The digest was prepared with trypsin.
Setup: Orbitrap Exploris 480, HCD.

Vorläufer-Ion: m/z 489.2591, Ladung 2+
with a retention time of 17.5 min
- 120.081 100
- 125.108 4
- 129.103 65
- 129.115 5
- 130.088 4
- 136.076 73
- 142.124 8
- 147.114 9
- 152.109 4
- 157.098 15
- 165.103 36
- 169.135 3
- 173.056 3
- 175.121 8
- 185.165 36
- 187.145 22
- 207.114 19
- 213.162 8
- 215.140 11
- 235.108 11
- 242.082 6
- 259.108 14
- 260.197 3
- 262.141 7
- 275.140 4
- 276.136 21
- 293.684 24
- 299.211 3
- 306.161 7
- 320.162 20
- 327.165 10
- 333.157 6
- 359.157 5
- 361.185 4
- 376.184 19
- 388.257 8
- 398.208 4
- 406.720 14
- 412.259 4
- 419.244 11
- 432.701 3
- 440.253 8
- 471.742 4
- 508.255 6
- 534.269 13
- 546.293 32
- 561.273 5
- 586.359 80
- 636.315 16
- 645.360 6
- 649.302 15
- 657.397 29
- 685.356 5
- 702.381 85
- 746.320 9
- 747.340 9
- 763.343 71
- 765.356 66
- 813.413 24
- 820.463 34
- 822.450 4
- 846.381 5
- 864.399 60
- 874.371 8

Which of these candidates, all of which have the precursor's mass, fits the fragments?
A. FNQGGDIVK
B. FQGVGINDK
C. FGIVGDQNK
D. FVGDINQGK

B
Compare the matched b and y ions: 1 for A, 8 for B, 2 for C and 1 for D.

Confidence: confident, 99%
Ion assignments: immonium F 120.081, y1-H2O+ 129.103, y1-NH3+ 130.088, y1+ 147.114, b2-NH3+ 259.108, y2+ 262.141, b2+ 276.136, b3+ 333.157, y3-NH3+ 359.157, y3+ 376.184, y8-H2O++ 406.720, y5+ 546.293, y6+ 645.360, y7-NH3+ 685.356, y7+ 702.381, y8-NH3+ 813.413
Likely co-fragmented peptide: GVYAPTGAIK, charge 2, m/z 488.78; its peaks: b2+ 157.098, y2+ 260.197, b3+ 320.162, y4+ 388.257, y6+ 586.359, y7+ 657.397, y8+ 820.463